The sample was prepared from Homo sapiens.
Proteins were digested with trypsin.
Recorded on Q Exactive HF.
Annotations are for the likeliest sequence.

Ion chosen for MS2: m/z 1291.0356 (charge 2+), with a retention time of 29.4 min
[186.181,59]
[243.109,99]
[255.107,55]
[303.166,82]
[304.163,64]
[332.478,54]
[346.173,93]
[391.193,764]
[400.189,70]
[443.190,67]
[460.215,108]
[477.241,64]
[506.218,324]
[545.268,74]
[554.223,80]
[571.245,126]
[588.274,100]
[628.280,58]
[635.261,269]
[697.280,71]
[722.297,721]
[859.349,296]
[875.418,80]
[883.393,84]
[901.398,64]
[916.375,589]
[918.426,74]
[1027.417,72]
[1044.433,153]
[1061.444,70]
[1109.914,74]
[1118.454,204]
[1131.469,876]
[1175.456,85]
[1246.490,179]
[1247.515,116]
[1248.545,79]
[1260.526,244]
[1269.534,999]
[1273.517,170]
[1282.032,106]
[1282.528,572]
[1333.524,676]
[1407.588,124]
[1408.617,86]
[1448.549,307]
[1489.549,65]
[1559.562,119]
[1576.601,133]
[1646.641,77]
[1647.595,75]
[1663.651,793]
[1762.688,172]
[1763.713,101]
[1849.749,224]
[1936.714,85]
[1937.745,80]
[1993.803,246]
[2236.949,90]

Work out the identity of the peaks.
304.163 = y_2+, 391.193 = y_3+, 506.218 = y_4+, 635.261 = y_5+, 722.297 = y_6+, 859.349 = y_7+, 916.375 = y_8+, 1044.433 = y_9+, 1131.469 = y_10+, 1246.490 = y_11+, 1333.524 = y_12+, 1448.549 = y_13+, 1576.601 = y_14+, 1663.651 = y_15+, 1762.688 = y_16+, 1849.749 = y_17+, 1993.803 = y_19+, 1061.444 = y_20++, 1118.454 = y_21++, 346.173 = b_3+, 460.215 = b_4+, 588.274 = b_5+, 918.426 = b_9+, 1248.545 = b_12+, 1027.417 = y_9-NH3+, 1559.562 = y_14-NH3+, 443.190 = b_4-NH3+, 571.245 = b_5-NH3+, 901.398 = b_9-NH3+, 1282.032 = p-H2O++, 1282.528 = p-NH3++, 243.109 = internal NQ

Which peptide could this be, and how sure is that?
TSR(cit)NQGSSVSQDSDSQGHSEDSER
Match probability: 0.90
Close rivals: none

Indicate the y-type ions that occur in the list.
y2, y3, y4, y5, y6, y7, y8, y9, y10, y11, y12, y13, y14, y15, y16, y17, y19, y20 and y21.

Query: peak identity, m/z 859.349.
Identity of m/z 859.349: y_7+ - the last 7 residues (HSEDSER), charge 1+.

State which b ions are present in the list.
b3, b4, b5, b9 and b12.

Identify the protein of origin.
Filaggrin (FLG, P20930), residues 613 to 636.